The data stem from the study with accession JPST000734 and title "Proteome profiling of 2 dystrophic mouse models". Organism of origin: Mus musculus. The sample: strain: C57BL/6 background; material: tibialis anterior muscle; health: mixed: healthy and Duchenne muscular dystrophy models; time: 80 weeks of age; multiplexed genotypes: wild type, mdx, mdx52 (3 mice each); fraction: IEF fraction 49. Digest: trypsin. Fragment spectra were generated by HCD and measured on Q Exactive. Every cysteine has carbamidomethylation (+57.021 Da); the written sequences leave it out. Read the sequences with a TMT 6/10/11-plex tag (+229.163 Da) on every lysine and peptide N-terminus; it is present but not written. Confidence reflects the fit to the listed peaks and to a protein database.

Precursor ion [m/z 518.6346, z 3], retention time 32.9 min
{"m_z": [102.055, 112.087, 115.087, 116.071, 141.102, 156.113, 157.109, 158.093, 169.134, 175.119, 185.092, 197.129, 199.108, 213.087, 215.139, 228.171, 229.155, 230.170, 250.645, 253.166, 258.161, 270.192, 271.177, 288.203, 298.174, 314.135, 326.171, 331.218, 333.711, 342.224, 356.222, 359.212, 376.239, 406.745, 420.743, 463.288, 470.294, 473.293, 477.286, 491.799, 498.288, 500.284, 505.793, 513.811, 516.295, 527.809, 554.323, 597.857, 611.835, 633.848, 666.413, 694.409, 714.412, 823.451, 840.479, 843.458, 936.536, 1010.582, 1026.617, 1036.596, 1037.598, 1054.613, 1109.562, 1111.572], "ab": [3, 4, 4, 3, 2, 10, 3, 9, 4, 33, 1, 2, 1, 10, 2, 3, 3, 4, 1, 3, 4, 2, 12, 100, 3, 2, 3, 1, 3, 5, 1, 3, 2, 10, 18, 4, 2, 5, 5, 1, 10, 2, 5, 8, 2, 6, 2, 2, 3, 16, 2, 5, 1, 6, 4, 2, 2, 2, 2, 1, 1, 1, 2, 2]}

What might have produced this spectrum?
ERPVELTPDLR
Conf.: firm
Competing matches: nothing close

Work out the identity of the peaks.
y1 175.119, y2 288.203, y4 500.284, y4^2 250.645, y6 714.412, y7 843.458, b1 359.212, b2^2 258.161, b4^2 356.222, b5 840.479, b5^2 420.743, b6^2 477.286, b7 1054.613, b7^2 527.809, b9^2 633.848, y1-H2O 157.109, y1-NH3 158.093, y2-H2O 270.192, y2-NH3 271.177, b2-NH3 498.288, b3-NH3^2 298.174, b4-NH3 694.409, b5-NH3 823.451, b6-NH3 936.536, b7-H2O 1036.596, a1 331.218, a7 1026.617, int(PV-CO) 169.134, int(PD-CO) 185.092, int(PV) 197.129, int(TP) 199.108, int(PD) 213.087, int(LT) 215.139, int(TPD) 314.135, int(PVE) 326.171, immonium E 102.055, immonium R-NH3 112.087, whole tag 230.170, b7-H2O 13C 1037.598

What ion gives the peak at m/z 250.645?
The peak at m/z 250.645 is y4^2: the last 4 residues (PDLR), charge 2+.

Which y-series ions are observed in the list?
y1, y2, y4, y6 and y7.

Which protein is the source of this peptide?
Transforming, acidic coiled-coil containing protein 2 (Tacc2, E9Q8T1), residues 1315 to 1325.

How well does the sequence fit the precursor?
A theoretical m/z of 518.6331 puts the error at +2.8 ppm.